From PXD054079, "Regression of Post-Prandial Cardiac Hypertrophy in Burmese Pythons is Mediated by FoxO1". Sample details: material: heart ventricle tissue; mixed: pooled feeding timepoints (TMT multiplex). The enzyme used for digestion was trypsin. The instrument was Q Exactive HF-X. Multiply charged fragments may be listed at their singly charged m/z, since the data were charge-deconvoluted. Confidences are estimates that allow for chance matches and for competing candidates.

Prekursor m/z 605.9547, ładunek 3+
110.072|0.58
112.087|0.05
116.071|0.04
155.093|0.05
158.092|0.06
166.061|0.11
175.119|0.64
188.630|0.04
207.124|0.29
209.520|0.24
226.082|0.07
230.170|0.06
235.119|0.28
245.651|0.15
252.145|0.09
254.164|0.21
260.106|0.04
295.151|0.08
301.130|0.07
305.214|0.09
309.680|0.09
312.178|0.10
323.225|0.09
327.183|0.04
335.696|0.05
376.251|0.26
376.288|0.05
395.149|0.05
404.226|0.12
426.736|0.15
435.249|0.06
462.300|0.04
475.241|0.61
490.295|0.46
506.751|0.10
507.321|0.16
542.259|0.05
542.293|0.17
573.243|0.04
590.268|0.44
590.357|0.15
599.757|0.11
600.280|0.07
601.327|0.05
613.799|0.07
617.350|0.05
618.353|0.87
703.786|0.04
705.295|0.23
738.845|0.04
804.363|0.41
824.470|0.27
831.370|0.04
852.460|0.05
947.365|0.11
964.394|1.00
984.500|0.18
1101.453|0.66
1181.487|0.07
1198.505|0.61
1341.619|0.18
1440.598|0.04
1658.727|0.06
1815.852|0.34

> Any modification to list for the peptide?
Yes. Modification entry: a TMTpro tag on the N-terminus and carbamidomethylation on C6.

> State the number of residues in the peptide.
It contains 12 residues.

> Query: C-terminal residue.
R (arginine).

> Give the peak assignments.
110.07 immonium H
112.09 immonium R-NH3
158.09 y1-NH3
175.12 y1
207.12 internal PH-CO
235.12 internal PH
260.11 internal C(+57.02)V
295.15 y2-NH3
301.13 internal YH
305.21 intact tag
312.18 y2
376.25 b1
395.15 internal PHC(+57.02)
426.74 b5++
462.30 a2
475.24 y3
490.30 b2
506.75 b6++
573.24 y4-NH3
590.27 y4
590.36 a3
599.76 y9++
600.28 precursor-NH3+++
601.33 b3-NH3
613.80 b8++
618.35 b3
705.30 y5
804.36 y6
824.47 a5
852.46 b5
947.37 y7-NH3
964.39 y7
1101.45 y8
1181.49 y9-NH3
1198.51 y9
1341.62 b9
1440.60 y11
1815.85 precursor

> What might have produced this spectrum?
(+304.21)-ANQPHC(+57.02)VDDYHR
Probability correct: 0.99

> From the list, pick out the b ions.
b1, b2, b3, b5, b6, b8 and b9.

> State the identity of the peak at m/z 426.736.
That peak, m/z 426.736, is b5++: the first 5 residues (ANQPH), charge 2+.

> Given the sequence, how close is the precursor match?
theoretical_mz=605.9554; error=-1.1 ppm.

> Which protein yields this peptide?
Zyxin (ZYX, A0A9F2QBF9), residues 505 to 516.